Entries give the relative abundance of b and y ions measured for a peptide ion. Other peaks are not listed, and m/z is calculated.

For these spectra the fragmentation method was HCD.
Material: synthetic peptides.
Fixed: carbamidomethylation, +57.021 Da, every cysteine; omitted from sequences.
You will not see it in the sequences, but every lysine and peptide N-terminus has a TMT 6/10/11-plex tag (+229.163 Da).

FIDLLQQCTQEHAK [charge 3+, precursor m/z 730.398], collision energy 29
292.6895 58 "y3²⁺" / 357.2108 21 "y4²⁺" / 376.2757 65 "y1" / 377.2386 14 "b1" / 421.2401 17 "y5²⁺" / 447.3128 87 "y2" / 471.7639 29 "y6²⁺" / 490.3227 7 "b2" / 551.7793 25 "y7²⁺" / 584.3718 100 "y3" /
605.3496 61 "b3" / 615.8085 23 "y8²⁺" / 679.8378 30 "y9²⁺" / 713.4144 60 "y4" / 718.4337 65 "b4" / 736.3799 20 "y10²⁺" / 792.9219 59 "y11²⁺" / 831.5178 96 "b5" / 841.4730 32 "y5" / 850.4354 14 "y12²⁺" /
871.9403 78 "b12²⁺" / 906.9774 19 "y13²⁺" / 907.4589 58 "b13²⁺" / 942.5206 30 "y6" / 959.5764 69 "b6" / 1087.6349 39 "b7" / 1102.5513 24 "y7" / 1230.6099 7 "y8" / 1247.6655 19 "b8" / 1605.8145 15 "b11"

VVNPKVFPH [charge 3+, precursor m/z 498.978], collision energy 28
156.0768 14 "y1" / 253.1295 25 "y2" / 329.2386 1 "b1" / 400.1979 4 "y3" / 428.3070 1 "b2" / 477.2921 1 "y6²⁺" / 498.8340 29 "b5²⁺" / 542.3500 6 "b3" / 548.3682 45 "b6²⁺" / 621.9023 100 "b7²⁺"

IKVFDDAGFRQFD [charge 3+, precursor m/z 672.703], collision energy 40
134.0448 9 "y1" / 281.1132 11 "y2" / 343.2543 31 "b1" / 350.7597 45 "b2²⁺" / 400.2939 29 "b3²⁺" / 409.1718 3 "y3" / 473.8281 15 "b4²⁺" / 531.3416 60 "b5²⁺" / 565.2729 5 "y4" / 588.8551 100 "b6²⁺" /
624.3737 23 "b7²⁺" / 652.8843 64 "b8²⁺" / 700.5121 4 "b2" / 726.4186 15 "b9²⁺" / 769.3628 9 "y6" / 799.5806 2 "b3" / 804.4691 3 "b10²⁺" / 837.4279 11 "y12²⁺" / 840.3999 74 "y7" / 955.4268 33 "y8" /
1061.6759 1 "b5" / 1070.4537 10 "y9" / 1176.7029 2 "b6" / 1217.5222 11 "y10" / 1247.7400 1 "b7" / 1304.7615 3 "b8" / 1316.5906 7 "y11"

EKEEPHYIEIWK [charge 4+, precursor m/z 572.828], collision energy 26
281.6812 4 "y2²⁺" / 338.2232 3 "y3²⁺" / 376.2757 28 "y1" / 403.5607 35 "b6³⁺" / 423.2603 1 "b3²⁺" / 457.9152 39 "b7³⁺" / 459.2865 3 "y5²⁺" / 487.7816 29 "b4²⁺" / 495.6098 33 "b8³⁺" / 536.3080 4 "b5²⁺" /
538.6240 100 "b9³⁺" / 540.8182 3 "y6²⁺" / 562.3550 58 "y2" / 576.3187 38 "b10³⁺" / 604.8374 46 "b6²⁺" / 638.3452 4 "b11³⁺" / 657.8740 11 "y8²⁺" / 675.4391 22 "y3" / 686.3691 13 "b7²⁺" / 742.9111 5 "b8²⁺" /
804.4817 32 "y4" / 807.4324 18 "b9²⁺" / 863.9744 7 "b10²⁺" / 917.5658 13 "y5"

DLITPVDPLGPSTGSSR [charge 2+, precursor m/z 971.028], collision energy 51
175.1190 8 "y1" / 262.1510 2 "y2" / 345.1971 100 "b1" / 349.1830 1 "y3" / 406.2045 2 "y4" / 458.2812 28 "b2" / 507.2521 1 "y5" / 571.3653 8 "b3" / 672.4130 3 "b4" / 691.3369 1 "y7" /
748.3584 2 "y8" / 958.4952 5 "y10"

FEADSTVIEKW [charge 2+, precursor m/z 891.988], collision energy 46
377.2386 41 "b1" / 506.2812 71 "b2" / 562.3550 23 "y2" / 577.3184 23 "b3" / 691.3976 14 "y3" / 692.3453 100 "b4" / 779.3773 46 "b5" / 804.4817 10 "y4" / 880.4250 50 "b6" / 979.4934 16 "b7" /
1092.5775 6 "b8" / 1221.6200 4 "b9"

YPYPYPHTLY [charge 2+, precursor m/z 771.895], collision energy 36
182.0812 1 "y1" / 295.1652 1 "y2" / 393.2336 46 "b1" / 490.2863 8 "b2" / 533.2719 3 "y4" / 574.2924 10 "b7²⁺" / 624.8162 6 "b8²⁺" / 630.3246 8 "y5" / 653.3496 100 "b3" / 681.3582 1 "b9²⁺" /
750.4024 5 "b4" / 890.4407 2 "y7" / 913.4657 99 "b5" / 1150.5568 1 "y9"

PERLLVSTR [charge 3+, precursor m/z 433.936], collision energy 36
175.1190 100 "y1" / 231.6372 2 "y4²⁺" / 276.1666 12 "y2" / 306.6870 67 "b3²⁺" / 327.2230 2 "b1" / 363.1987 63 "y3" / 419.7710 37 "b5²⁺" / 422.7718 38 "y7²⁺" / 456.2656 42 "b2" / 462.2671 100 "y4" /
469.3052 25 "b6²⁺" / 487.2931 5 "y8²⁺" / 512.8213 30 "b7²⁺" / 575.3511 67 "y5" / 688.4352 52 "y6" / 725.4507 2 "b4" / 838.5348 4 "b5" / 937.6032 2 "b6" / 1024.6353 1 "b7"

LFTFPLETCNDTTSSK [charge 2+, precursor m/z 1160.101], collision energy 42
343.2543 100 "b1" / 376.2757 27 "y1" / 463.3078 20 "y2" / 490.3227 71 "b2" / 550.3398 21 "y3" / 591.3704 58 "b3" / 651.3875 13 "y4" / 738.4388 19 "b4" / 752.4351 16 "y5" / 835.4915 1 "b5" /
867.4621 4 "y6" / 948.5756 2 "b6" / 981.5050 3 "y7" / 1077.6182 2 "b7" / 1141.5356 3 "y8" / 1242.5834 2 "y9" / 1581.7628 1 "y12"

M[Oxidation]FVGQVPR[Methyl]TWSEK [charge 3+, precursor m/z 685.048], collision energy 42
376.2757 93 "y1" / 377.2056 20 "b1" / 505.3183 57 "y2" / 524.2740 17 "b2" / 573.8271 21 "y7²⁺" / 592.3503 100 "y3" / 623.3424 22 "b3" / 680.3639 20 "b4" / 687.3906 17 "y9²⁺" / 715.9013 23 "y10²⁺" /
765.4355 23 "y11²⁺" / 778.4297 63 "y4" / 808.4225 27 "b5" / 838.9697 38 "y12²⁺" / 879.4774 61 "y5" / 907.4909 17 "b6" / 1146.6469 12 "y7" / 1430.7953 8 "y10" / 1677.8621 31 "b12"

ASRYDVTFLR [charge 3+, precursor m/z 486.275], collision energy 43
175.1190 91 "y1" / 272.6739 23 "b3²⁺" / 288.2030 11 "y2" / 301.2073 17 "b1" / 354.2055 2 "b4²⁺" / 388.2393 13 "b2" / 411.7190 100 "b5²⁺" / 435.2714 16 "y3" / 461.2532 12 "b6²⁺" / 511.7770 19 "b7²⁺" /
536.3191 28 "y4" / 578.8091 2 "y9²⁺" / 585.3113 6 "b8²⁺" / 635.3875 27 "y5" / 641.8533 3 "b9²⁺" / 707.4038 1 "b4" / 750.4145 10 "y6" / 822.4307 3 "b5" / 913.4778 8 "y7" / 1022.5468 2 "b7"